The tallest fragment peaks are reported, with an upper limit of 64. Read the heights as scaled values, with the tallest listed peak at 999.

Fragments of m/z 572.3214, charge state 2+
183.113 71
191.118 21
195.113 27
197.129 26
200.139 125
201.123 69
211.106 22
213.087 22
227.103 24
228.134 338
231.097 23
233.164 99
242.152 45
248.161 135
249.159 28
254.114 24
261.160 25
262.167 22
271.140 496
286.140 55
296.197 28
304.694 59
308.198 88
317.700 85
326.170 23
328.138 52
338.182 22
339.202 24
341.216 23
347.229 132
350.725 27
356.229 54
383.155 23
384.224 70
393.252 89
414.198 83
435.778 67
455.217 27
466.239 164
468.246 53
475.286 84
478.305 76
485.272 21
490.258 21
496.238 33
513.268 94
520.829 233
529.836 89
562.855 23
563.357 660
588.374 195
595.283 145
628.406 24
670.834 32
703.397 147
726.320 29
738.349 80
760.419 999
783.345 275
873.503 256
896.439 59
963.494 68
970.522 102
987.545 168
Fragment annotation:
| m/z | ion |
|---|---|
| 248.161 | y2 |
| 347.229 | y3 |
| 475.286 | y4 |
| 588.374 | y5 |
| 703.397 | y6 |
| 760.419 | y7 |
| 873.503 | y8 |
| 987.545 | y9 |
| 271.140 | b2 |
| 384.224 | b3 |
| 970.522 | y9-NH3 |
| 485.272 | y9-H2O(2+) |
| 254.114 | b2-NH3 |
| 356.229 | a3 |
| 183.113 | internal VT-H2O |
| 200.139 | internal NI-CO |
| 201.123 | internal VT |
| 228.134 | internal NI |
| 242.152 | internal LQ |
| 286.140 | internal IGD |
| 341.216 | internal LQV |
| 414.198 | internal GDLQ |
Proposed sequence: [+43.0058]-LNIGDLQVTK
Probability: 0.99
Elemental formula: C49H86N14O17; Monoisotopic mass: 1142.6295 Da; Error: -1.1 ppm; Intensity explained: 54%; Cleavages seen: 8 of 9; Source protein: 26S proteasome non-ATPase regulatory subunit 13 (PSMD13, Q9UNM6); Position in protein: 123-132; Neutral mass: 1142.628 Da; Residues the ladder does not order: T9-K10

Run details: The origin of the sample is Homo sapiens. Experimental condition: material: cell lysate tryptic digest; method: 1D RP UHPLC-MS/MS, 360 min gradient. Cleaved with trypsin. Fragmented by HCD.